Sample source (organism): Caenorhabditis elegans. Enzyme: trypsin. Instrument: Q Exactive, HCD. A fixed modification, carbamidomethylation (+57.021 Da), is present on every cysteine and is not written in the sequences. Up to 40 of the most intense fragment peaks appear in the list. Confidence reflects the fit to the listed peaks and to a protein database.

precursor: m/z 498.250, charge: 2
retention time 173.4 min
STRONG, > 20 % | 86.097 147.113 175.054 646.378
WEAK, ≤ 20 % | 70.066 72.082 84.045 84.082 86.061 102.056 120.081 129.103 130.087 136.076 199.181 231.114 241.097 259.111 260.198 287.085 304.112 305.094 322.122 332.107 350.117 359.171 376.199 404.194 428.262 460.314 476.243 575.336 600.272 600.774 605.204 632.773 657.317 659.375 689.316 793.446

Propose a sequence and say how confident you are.
[+42.0106]-CFADSLLK (0.90)

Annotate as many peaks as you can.
147.113 = y1, 260.198 = y2, 460.314 = y4, 575.336 = y5, 646.378 = y6, 793.446 = y7, 350.117 = b2, 129.103 = y1-H2O, 130.087 = y1-NH3, 332.107 = b2-H2O, 605.204 = b5-H2O, 175.054 = a1, 322.122 = a2, 84.082 = imm K-NH3, 86.097 = imm L/I, 120.081 = imm F

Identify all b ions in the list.
b2.

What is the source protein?
MICOS complex subunit Mic10 (F54A3.5, Q9N4K0), residues 24 to 31.

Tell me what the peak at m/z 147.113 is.
m/z 147.113 represents y1, namely the last residue (K), charge 1+.